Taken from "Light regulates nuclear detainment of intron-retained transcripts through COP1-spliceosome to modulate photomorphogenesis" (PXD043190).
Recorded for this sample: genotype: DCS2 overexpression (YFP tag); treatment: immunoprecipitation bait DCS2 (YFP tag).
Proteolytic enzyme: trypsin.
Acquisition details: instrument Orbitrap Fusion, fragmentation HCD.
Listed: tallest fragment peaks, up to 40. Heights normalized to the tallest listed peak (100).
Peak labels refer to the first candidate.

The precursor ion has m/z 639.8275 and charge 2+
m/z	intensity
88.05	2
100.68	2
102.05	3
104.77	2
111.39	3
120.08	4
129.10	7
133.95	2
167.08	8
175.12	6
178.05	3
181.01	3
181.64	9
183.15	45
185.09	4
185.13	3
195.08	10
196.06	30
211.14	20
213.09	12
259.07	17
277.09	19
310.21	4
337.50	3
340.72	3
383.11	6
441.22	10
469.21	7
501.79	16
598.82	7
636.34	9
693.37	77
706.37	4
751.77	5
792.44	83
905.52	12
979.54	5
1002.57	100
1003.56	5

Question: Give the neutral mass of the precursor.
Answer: The neutral mass is 1277.640 Da, from (m/z − 1.00728) × 2.

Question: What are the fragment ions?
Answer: 175.12 y1 +R | 636.34 y6 | 693.37 y7 +G | 792.44 y8 +V | 905.52 y9 +I | 1002.57 y10 +P | 501.79 y10++ | 277.09 b2 +EM[Oxidation] | 213.09 b2-CH4SO | 259.07 b2-H2O | 469.21 b4-H2O | 102.05 a1 | 183.15 internal-PI-CO | 211.14 internal-PI | 310.21 internal-PIV | 120.08 imm. F

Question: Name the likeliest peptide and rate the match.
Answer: EM[Oxidation]PIVGGSGLFR, probability 99%